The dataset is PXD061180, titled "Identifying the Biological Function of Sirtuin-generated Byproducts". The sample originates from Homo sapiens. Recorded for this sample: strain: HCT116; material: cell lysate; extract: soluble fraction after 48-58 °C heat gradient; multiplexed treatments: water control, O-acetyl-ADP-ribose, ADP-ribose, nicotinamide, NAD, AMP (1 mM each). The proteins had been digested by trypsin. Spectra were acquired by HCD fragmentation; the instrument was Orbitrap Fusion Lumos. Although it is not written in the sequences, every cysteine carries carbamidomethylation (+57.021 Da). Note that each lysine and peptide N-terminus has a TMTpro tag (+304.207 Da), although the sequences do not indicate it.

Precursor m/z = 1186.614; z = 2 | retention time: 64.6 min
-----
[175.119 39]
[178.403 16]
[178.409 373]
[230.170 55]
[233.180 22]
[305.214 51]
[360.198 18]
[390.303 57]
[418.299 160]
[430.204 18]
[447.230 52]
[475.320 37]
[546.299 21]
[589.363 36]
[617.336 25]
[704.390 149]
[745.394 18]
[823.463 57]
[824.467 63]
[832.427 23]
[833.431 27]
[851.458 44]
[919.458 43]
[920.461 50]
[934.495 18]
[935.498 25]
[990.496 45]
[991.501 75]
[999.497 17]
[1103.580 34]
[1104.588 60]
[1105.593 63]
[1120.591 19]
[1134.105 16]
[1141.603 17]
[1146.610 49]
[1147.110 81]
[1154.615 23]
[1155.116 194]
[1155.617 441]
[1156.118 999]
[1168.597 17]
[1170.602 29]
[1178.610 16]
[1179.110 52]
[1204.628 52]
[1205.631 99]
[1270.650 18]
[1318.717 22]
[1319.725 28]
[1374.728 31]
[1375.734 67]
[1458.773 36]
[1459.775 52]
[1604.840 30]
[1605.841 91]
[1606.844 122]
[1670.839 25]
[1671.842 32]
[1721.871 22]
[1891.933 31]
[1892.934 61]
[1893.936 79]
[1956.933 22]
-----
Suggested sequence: LGNDFM(+15.99)GITLASSQAVSNAR
P(correct): 99%
Modified residues: oxidation on M6; Chemical formula: C94[13C]7H167N27[15N]2O34S; Calculated mass: 2371.2126 Da; Explained intensity: 25%; Cleavages seen: 17 of 19; Protein match: Glyoxalase domain-containing protein 4 (GLOD4, Q9HC38); Organism: Homo sapiens; Stretches of unproven order: G7-I8, N18-A19
Peak labels: 175.119 y1, 360.198 y3, 447.230 y4, 546.299 y5, 617.336 y6, 745.394 y7, 832.427 y8, 919.458 y9, 990.496 y10, 1103.580 y11, 1204.628 y12, 1374.728 y14, 418.299 b1, 475.320 b2, 589.363 b3, 704.390 b4, 851.458 b5, 1168.597 b8, 430.204 y4-NH3, 1604.840 y16-CH4SO, 934.495 b6-CH4SO, 390.303 a1, 823.463 a5, 1154.615 precursor-CH4SO(2+), 305.214 whole tag, 920.461 y9 M+1